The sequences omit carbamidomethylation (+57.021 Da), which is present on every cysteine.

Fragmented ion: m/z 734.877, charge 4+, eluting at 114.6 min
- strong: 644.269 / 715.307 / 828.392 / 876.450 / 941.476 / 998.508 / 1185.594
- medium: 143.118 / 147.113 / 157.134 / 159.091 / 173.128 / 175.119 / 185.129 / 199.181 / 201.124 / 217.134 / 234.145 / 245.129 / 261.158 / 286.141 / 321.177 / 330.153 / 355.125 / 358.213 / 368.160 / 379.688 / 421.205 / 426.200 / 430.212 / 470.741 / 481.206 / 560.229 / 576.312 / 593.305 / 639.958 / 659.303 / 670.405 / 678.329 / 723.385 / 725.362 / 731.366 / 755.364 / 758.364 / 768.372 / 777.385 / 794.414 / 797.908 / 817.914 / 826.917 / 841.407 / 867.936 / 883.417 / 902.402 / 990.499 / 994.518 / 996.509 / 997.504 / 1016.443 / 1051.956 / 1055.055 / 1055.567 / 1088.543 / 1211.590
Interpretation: NNHGHVVTVASAAGHTVVPFLLAYCSSK (confidence 99%)
Monoisotopic mass: 2935.4763 Da
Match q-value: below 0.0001
Order not fixed by the main ion series: N1-H5, V9-T16
Peak assignments: 147.113 [y1], 157.134 [internal-LA-CO], 173.128 [internal-VT-CO], 185.129 [internal-LA], 201.124 [internal-VT], 217.134 [internal-PF-CO], 234.145 [y2], 245.129 [internal-PF], 261.158 [internal-FL], 321.177 [y3], 330.153 [b6++], 358.213 [internal-PFL], 379.688 [b7++], 421.205 [b8-H2O++], 430.212 [b8++], 470.741 [b9-H2O++], 481.206 [y4], 560.229 [b5], 593.305 [y10++], 644.269 [y5], 659.303 [b6], 715.307 [y6], 758.364 [b7], 768.372 [b16-H2O++], 777.385 [b16++], 817.914 [b17-H2O++], 826.917 [b17++], 828.392 [y7], 841.407 [b8-H2O], 867.936 [b18-NH3++], 876.450 [b18++], 941.476 [y8], 998.508 [b20++], 1055.055 [b21++], 1088.543 [y9], 1185.594 [y10]

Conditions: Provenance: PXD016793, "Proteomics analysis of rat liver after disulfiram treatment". The sample was prepared from Rattus norvegicus. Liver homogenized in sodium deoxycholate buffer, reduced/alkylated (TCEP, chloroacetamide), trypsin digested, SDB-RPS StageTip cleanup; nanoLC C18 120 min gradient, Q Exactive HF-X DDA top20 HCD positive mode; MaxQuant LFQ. The sample: strain: Sprague-Dawley; material: liver; treatment: none (standard diet alone); dose: 0 mg/kg body weight; medium: standard diet; time: 12 weeks. The protease used was trypsin. Tandem mass spectra were obtained by HCD.